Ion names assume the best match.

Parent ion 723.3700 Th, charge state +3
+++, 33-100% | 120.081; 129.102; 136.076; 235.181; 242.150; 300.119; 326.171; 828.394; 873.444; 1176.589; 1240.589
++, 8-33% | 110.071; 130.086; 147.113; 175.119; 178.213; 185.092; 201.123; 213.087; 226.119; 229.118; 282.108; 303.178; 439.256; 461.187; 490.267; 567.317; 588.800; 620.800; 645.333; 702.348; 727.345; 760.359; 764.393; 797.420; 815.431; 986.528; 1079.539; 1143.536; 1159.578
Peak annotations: y1 = 147.113; y6 = 727.345; y7 = 828.394; y10 = 1143.536; y11 = 1240.589; y11 2+ = 620.800; b2 = 242.150; b4 = 490.267; b6 = 702.348; b7 = 815.431; y1-H2O = 129.102; y1-NH3 = 130.086; y7-CH4SO = 764.393; y10-CH4SO = 1079.539; y11-CH4SO = 1176.589; y11-CH4SO 2+ = 588.800; b7-H2O = 797.420; internal-PSD-H2O = 282.108; internal-PSD = 300.119; internal-PDL = 326.171; internal-PDLL = 439.256; immonium F = 120.081; immonium Y = 136.076
Sequence: IQFTPDLLPSDLTGNM[+15.9949]VYK 0.99
Chemical formula: C98H154N22O31S; Bonds covered: 9 of 18; Precursor neutral mass: 2167.088 Da; Order not fixed by the main ion series: I1-Q2, F3-T4, P5-D6, S10-L12, G14-Y18

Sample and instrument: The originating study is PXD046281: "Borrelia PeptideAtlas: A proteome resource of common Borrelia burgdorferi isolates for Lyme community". The sample originates from Borreliella burgdorferi. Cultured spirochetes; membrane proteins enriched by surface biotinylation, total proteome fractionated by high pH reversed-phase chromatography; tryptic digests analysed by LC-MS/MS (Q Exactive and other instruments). Sample conditions: run type: fraction series; strain: B31-5A4; extract: total proteome, high pH reversed-phase fractionation; fraction: fraction 8.